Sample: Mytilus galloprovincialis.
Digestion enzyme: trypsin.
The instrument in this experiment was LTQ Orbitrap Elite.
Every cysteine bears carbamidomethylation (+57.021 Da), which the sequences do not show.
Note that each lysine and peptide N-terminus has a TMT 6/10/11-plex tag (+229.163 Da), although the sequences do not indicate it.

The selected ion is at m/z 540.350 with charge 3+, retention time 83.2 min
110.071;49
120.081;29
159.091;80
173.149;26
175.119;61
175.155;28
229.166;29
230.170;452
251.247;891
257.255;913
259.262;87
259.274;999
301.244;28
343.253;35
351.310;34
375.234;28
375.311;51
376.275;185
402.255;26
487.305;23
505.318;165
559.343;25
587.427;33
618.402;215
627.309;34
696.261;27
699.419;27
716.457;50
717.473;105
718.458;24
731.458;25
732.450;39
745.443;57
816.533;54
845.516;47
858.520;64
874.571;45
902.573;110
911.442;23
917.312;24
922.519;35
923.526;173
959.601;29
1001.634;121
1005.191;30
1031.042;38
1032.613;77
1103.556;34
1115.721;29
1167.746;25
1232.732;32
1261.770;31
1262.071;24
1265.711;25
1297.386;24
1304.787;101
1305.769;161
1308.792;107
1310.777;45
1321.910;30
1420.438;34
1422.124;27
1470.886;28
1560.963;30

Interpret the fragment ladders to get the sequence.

The precursor appears at m/z 540.350 with charge 3+; its neutral mass is 1618.028 Da.

y series, reading in from the C-terminus, initial value water plus a proton (19.018):
y1 376.275: +357.257 = K(+229.16)
y2 505.318: +129.043 = E
y3 618.402: +113.084 = L/I
y4 717.473: +99.071 = V
y5 816.533: +99.060 = V
y7 1032.613: +216.080 = maybe D + T, or E + S; order not shown
Delta mass, final y ion to intact peptide (MH+): 586.42 = K(+229.16) with the terminal +229.16

From a start of one proton (1.007), the b ions read from the N-terminal end:
b1 587.427: +586.420 = K(+229.16) with the terminal +229.16
b? 902.573: +315.146 = unidentified residues
b? 1001.634: +99.061 = V
Taking water and the last b ion from MH+ leaves 599.39 = unidentified residues

These steps get as far as K{216.080}VVLEK, leaving the gaps open. Leu and Ile weigh the same, so both are written L.

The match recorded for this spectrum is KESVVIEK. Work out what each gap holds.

216.080: ES, 216.075 by calculation
Total: 1618.027 Da calculated, 1618.028 Da from the precursor.

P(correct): 99%
Labelled peaks:
230.170,intact tag
376.275,y1
402.255,b3²⁺
487.305,y2-H2O
505.318,y2
587.427,b1
618.402,y3
717.473,y4
816.533,y5
874.571,a4
902.573,b4
1001.634,b5
1032.613,y7